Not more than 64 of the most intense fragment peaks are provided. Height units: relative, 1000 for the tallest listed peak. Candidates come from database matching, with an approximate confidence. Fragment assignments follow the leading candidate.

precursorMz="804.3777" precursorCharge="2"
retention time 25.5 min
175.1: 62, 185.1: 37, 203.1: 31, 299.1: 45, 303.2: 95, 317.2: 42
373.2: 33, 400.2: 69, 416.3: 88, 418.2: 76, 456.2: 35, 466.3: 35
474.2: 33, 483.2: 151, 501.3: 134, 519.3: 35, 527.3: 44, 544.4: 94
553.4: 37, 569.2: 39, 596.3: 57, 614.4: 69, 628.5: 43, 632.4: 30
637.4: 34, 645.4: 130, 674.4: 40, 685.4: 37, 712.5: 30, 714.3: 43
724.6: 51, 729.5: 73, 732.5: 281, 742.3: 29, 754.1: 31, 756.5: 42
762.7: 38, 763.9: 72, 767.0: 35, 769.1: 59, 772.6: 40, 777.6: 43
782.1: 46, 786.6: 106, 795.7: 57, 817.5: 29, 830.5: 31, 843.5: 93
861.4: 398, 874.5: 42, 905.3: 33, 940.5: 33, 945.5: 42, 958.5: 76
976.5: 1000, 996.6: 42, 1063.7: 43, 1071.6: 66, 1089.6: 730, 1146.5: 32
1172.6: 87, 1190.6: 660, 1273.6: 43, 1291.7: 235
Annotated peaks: [(976.5, "y_8"), (1089.6, "y_9"), (1190.6, "y_10"), (861.4, "y_7"), (732.5, "y_6"), (1291.7, "y_11"), (501.3, "b_5-H2O"), (645.4, "y_5"), (303.2, "y_2"), (544.4, "y_4"), (843.5, "y_7-H2O"), (416.3, "y_3"), (1172.6, "y_10-H2O"), (958.5, "y_8-H2O"), (418.2, "b_4"), (614.4, "b_6-H2O"), (400.2, "b_4-H2O"), (1071.6, "y_9-H2O"), (299.1, "b_3-H2O"), (527.3, "y_4-NH3"), (714.3, "y_6-H2O"), (1273.6, "y_11-H2O"), (945.5, "b_9-H2O"), (317.2, "b_3"), (185.1, "b_2-H2O"), (519.3, "b_5"), (203.1, "b_2"), (632.4, "b_6")]
Call: DSNTTLDESTQIQR [99%]
Modifications: none
Formula: C63H106N20O29
Matched intensity: 74%
Backbone bonds with an ion: 11 of 13
Observed mass: 1606.741 Da

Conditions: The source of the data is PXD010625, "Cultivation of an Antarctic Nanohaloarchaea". Sample details: run type: fraction series; organism: Candidatus Nanohaloarchaeum antarcticus with Halorubrum lacusprofundi (enrichment co-culture); material: cells (whole cell protein extract); extract: SDS-PAGE gel slice, in-gel trypsin digest; fraction: gel slice below 52 kDa. The enzyme used for digestion was trypsin. Spectra from Orbitrap Fusion Lumos. Low-resolution MS/MS; allow 0.5 m/z on fragment masses.